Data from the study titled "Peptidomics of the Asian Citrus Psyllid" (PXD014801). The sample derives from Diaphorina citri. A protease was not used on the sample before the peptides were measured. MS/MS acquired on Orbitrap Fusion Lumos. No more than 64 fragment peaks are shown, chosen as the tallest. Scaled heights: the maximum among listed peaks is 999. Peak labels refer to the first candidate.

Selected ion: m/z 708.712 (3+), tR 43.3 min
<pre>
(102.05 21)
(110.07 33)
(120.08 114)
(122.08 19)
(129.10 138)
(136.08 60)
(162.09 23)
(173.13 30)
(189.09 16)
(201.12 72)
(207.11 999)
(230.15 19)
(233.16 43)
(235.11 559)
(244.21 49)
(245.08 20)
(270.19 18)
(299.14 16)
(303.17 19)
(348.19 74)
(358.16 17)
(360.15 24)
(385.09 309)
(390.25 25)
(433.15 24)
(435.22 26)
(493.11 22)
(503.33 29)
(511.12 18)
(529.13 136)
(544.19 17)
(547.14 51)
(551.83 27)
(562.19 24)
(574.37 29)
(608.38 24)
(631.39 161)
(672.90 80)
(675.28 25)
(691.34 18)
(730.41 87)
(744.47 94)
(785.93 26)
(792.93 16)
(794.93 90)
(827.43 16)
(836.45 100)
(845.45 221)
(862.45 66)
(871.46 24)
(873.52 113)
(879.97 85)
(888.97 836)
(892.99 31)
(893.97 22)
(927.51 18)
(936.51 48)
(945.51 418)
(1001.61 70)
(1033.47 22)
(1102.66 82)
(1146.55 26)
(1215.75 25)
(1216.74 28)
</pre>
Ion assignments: 102.05 [E immonium]; 120.08 [F immonium]; 173.13 [internal-IS-CO]; 189.09 [internal-ST]; 201.12 [internal-IS]; 207.11 [a2]; 230.15 [internal-TK]; 235.11 [b2]; 245.08 [internal-ED]; 270.19 [internal-LR]; 348.19 [b3]; 358.16 [internal-DEL]; 390.25 [y3]; 433.15 [internal-STED]; 435.22 [b4]; 503.33 [y4]; 551.83 [y10²⁺]; 574.37 [y5]; 608.38 [y11²⁺]; 631.39 [y6]; 672.90 [y12²⁺]; 730.41 [y13²⁺]; 744.47 [y7]; 785.93 [y14-H2O²⁺]; 794.93 [y14²⁺]; 836.45 [y15-H2O²⁺]; 845.45 [y15²⁺]; 873.52 [y8]; 879.97 [y16-H2O²⁺]; 888.97 [y16²⁺]; 936.51 [y17-H2O²⁺]; 945.51 [y17²⁺]; 1001.61 [y9]; 1102.66 [y10]; 1215.75 [y11]; 1216.74 [y11 isotope]
Putative peptide: SFISTEDELTKELGALRKS
Confidence: 99%
Formula: C92H154N24O33
Backbone bonds with an ion: 15 of 18
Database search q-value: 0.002
Protein's organism: Diaphorina citri